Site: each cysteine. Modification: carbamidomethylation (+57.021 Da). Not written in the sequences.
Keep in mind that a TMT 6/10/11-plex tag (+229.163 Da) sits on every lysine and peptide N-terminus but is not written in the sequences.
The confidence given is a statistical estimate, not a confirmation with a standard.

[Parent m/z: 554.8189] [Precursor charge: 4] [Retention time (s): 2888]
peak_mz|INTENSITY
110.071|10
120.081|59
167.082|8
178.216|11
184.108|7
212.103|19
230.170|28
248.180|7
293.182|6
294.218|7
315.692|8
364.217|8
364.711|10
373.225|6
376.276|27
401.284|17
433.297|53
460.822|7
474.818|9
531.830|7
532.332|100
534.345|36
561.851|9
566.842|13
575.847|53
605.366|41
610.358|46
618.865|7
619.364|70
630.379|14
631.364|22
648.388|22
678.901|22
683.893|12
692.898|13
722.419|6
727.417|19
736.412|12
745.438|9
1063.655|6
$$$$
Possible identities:
1) KLTFDSSFSPNTGK (confidence 99%)
Modifications: only the fixed ones; Elemental formula: C92[13C]12H165N20[15N]3O29; Precursor mass error: +0.3 ppm; Intensity explained: 81%; Cleavages seen: 12 of 13; Protein: Non-selective voltage-gated ion channel VDAC1 (Vdac1, Q60932); Protein positions: 109-122; Termini: one end was not made by the enzyme; Residues the ladder does not order: L2-T3
Fragment matches: [(376.28, "y1"), (433.30, "y2"), (534.35, "y3"), (648.39, "y4"), (745.44, "y5"), (373.23, "y5²⁺"), (294.22, "b1²⁺"), (401.28, "b3²⁺"), (474.82, "b4²⁺"), (1063.66, "b5"), (532.33, "b5²⁺"), (575.85, "b6²⁺"), (619.36, "b7²⁺"), (692.90, "b8²⁺"), (736.41, "b9²⁺"), (630.38, "y4-H2O"), (631.36, "y4-NH3"), (315.69, "y4-H2O²⁺"), (364.22, "y5-H2O²⁺"), (364.71, "y5-NH3²⁺"), (566.84, "b6-H2O²⁺"), (610.36, "b7-H2O²⁺"), (683.89, "b8-H2O²⁺"), (184.11, "int PN-CO"), (212.10, "int PN"), (120.08, "imm F"), (230.17, "whole tag")]

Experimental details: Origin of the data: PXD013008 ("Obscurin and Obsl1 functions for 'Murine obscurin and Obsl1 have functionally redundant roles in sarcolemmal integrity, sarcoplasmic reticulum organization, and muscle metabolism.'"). The sample is from Mus musculus. Experimental condition: run type: fraction series; material: soleus muscle. Proteins were proteolysed with trypsin. How were the spectra acquired? On LTQ Orbitrap Elite, using HCD.